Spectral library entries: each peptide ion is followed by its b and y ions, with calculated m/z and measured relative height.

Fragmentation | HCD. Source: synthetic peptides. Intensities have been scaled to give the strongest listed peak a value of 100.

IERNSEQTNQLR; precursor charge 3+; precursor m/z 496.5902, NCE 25
175.119 11 y1
243.134 13 b2
257.143 2 b4²⁺
265.656 6 y4²⁺
288.203 15 y2
300.659 4 b5²⁺
316.180 13 y5²⁺
365.180 32 b6²⁺
380.209 8 y6²⁺
399.235 5 b3
416.262 28 y3
429.209 26 b7²⁺
479.733 14 b8²⁺
513.278 11 b4
530.305 70 y4
536.755 2 b9²⁺
545.268 2 y9²⁺
600.310 13 b5
600.784 5 b10²⁺
623.318 41 y10²⁺
631.352 100 y5
657.326 2 b11²⁺
687.840 55 y11²⁺
729.353 56 b6
759.411 41 y6
857.411 21 b7
888.453 1 y7
958.459 4 b8

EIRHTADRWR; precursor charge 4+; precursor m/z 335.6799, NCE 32
175.119 41 y1
259.153 64 y3²⁺
268.651 9 b4²⁺
314.495 8 y7³⁺
316.667 17 y4²⁺
327.174 21 b8³⁺
352.185 80 y5²⁺
361.198 42 y2
366.529 27 y8³⁺
389.200 1 b9³⁺
399.235 14 b3
402.709 100 y6²⁺
404.223 36 y9³⁺
412.206 1 b7²⁺
471.239 19 y7²⁺
517.299 5 y3
536.294 5 b4
632.326 1 y4
703.363 1 y5
804.411 1 y6

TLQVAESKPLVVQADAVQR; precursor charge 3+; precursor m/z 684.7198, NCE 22
175.119 3 y1
215.139 24 b2
303.178 5 y2
343.198 43 b3
394.206 10 y7²⁺
402.246 5 y3
442.266 24 b4
443.741 15 y8²⁺
473.283 10 y4
493.275 2 y9²⁺
513.303 12 b5
534.308 2 b10²⁺
583.843 9 b11²⁺
588.310 27 y5
598.343 9 y11²⁺
633.377 8 b12²⁺
642.346 8 b6
659.347 43 y6
662.391 10 y12²⁺
697.406 7 b13²⁺
705.907 20 y13²⁺
729.378 4 b7
732.925 5 b14²⁺
770.428 35 y14²⁺
787.406 39 y7
790.438 2 b15²⁺
805.947 100 y15²⁺
825.957 2 b16²⁺
855.481 67 y16²⁺
857.473 3 b8
886.474 15 y8
919.510 37 y17²⁺
985.543 3 y9
1067.609 4 b10
1166.678 11 b11
1195.679 8 y11
1265.746 5 b12

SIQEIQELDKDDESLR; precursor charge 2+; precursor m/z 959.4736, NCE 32
175.119 24 y1
201.123 29 b2
288.203 7 y2
329.182 60 b3
375.235 19 y3
458.225 100 b4
504.278 52 y4
545.772 2 y9²⁺
571.309 19 b5
610.294 5 y10²⁺
619.305 48 y5
674.323 17 y11²⁺
699.367 5 b6
730.865 38 y12²⁺
734.332 31 y6
795.386 24 y13²⁺
828.410 7 b7
859.416 48 y14²⁺
862.427 79 y7
915.958 5 y15²⁺
941.494 5 b8
977.453 67 y8
1090.537 62 y9
1219.580 71 y10
1299.643 5 b11
1347.639 88 y11
1414.670 10 b12
1460.723 40 y12
1543.712 2 b13
1589.765 29 y13
1717.824 7 y14

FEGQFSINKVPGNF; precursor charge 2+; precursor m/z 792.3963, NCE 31
166.086 4 y1
277.118 29 b2
280.129 14 y2
334.140 7 b3
337.151 5 y3
434.203 100 y4
462.198 10 b4
533.272 7 y5
561.801 1 y10²⁺
609.267 5 b5
661.367 3 y6
696.299 1 b6
775.410 8 y7
809.383 2 b7
923.426 3 b8
975.526 6 y9
1051.521 5 b9
1122.594 7 y10
1150.589 28 b10
1307.674 2 y12

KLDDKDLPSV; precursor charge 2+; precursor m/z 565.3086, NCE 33
118.086 6 y1
205.118 14 y2
242.186 9 b2
302.171 100 y3
357.213 13 b3
414.727 6 b7²⁺
415.255 13 y4
463.253 18 b8²⁺
472.240 22 b4
506.769 18 b9²⁺
600.335 17 b5
658.377 4 y6
715.362 19 b6
773.404 10 y7
828.446 66 b7
888.431 34 y8
1001.515 28 y9
1012.531 5 b9